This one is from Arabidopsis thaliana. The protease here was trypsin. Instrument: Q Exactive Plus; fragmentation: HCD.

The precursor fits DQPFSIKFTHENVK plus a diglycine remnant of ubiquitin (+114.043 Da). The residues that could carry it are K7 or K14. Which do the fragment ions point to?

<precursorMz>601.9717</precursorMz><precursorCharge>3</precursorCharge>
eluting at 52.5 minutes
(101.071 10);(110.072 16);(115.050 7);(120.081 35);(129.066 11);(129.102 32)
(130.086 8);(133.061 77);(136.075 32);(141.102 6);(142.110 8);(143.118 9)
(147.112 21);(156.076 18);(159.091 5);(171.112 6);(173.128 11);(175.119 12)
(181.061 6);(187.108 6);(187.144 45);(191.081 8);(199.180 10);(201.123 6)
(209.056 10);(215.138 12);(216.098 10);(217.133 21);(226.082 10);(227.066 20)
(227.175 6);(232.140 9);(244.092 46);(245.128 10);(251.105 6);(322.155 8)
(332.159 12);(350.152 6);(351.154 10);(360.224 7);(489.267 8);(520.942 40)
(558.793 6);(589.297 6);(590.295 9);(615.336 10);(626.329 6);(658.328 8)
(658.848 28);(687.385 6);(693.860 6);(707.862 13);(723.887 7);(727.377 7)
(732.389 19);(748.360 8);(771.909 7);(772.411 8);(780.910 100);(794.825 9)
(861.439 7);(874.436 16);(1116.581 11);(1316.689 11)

The site is K7: DQPFSIK(+114.04)FTHENVK. Take y1 at 147.112, y4 at 489.267 and y7 at 874.436: this evidence fits K7 and not K14.

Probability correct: 99%
Ion assignments: 780.910 y12(2+); 244.092 b2; 520.942 y12(3+); 120.081 F immonium; 129.102 y1-H2O; 658.848 y10(2+); 217.133 PF-CO internal; 147.112 y1; 227.066 b2-NH3; 732.389 y11(2+); 874.436 y7; 110.072 H immonium; 332.159 PFS internal; 1316.689 y10; 173.128 SI-CO internal; 1116.581 y8; 216.098 a2; 615.336 y9(2+); 226.082 b2-H2O; 245.128 PF internal; 101.071 Q immonium; 772.411 y12-NH3(2+); 130.086 y1-NH3; 489.267 y4; 658.328 b10(2+); 771.909 y12-H2O(2+); 727.377 y6; 360.224 y3; 626.329 y5; 687.385 PFSIK(+114.04) internal; 201.123 SI internal; 558.793 y8(2+)